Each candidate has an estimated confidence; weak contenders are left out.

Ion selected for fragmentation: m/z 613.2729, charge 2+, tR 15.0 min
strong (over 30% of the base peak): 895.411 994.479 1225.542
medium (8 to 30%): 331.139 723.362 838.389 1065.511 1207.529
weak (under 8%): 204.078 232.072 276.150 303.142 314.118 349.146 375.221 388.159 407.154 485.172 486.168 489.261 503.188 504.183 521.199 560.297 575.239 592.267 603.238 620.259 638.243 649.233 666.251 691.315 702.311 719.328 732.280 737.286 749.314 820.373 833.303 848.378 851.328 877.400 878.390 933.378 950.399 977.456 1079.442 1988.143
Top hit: C[+57.0215]AVGDYANVEK [very strong]
PTMs: carbamidomethylation on C1
Calculated monoisotopic mass: 1224.5445 Da
Matched intensity: 86%
Cleavages seen: 10 of 10
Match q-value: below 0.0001
Protein match: NADP-dependent mannitol dehydrogenase (PDIGIT_LOCUS2583, A0A9W4U528)
Position in protein: 79-89
Fragment annotation:
mz,ion
276.150,y2
375.221,y3
489.261,y4
560.297,y5
723.362,y6
838.389,y7
895.411,y8
994.479,y9
1065.511,y10
232.072,b2
331.139,b3
388.159,b4
503.188,b5
666.251,b6
737.286,b7
851.328,b8
950.399,b9
1079.442,b10
820.373,y7-H2O
877.400,y8-H2O
878.390,y8-NH3
977.456,y9-NH3
485.172,b5-H2O
833.303,b8-H2O
933.378,b9-NH3
204.078,a2
303.142,a3
1225.542,precursor
349.146,internal YAN
407.154,internal GDYA

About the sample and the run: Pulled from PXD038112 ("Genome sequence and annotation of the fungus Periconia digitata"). The sample is from Periconia digitata. Sample conditions: strain: Y3 (CNCM I-4278); material: mycelium. The digesting enzyme was trypsin. Instrument: timsTOF Pro.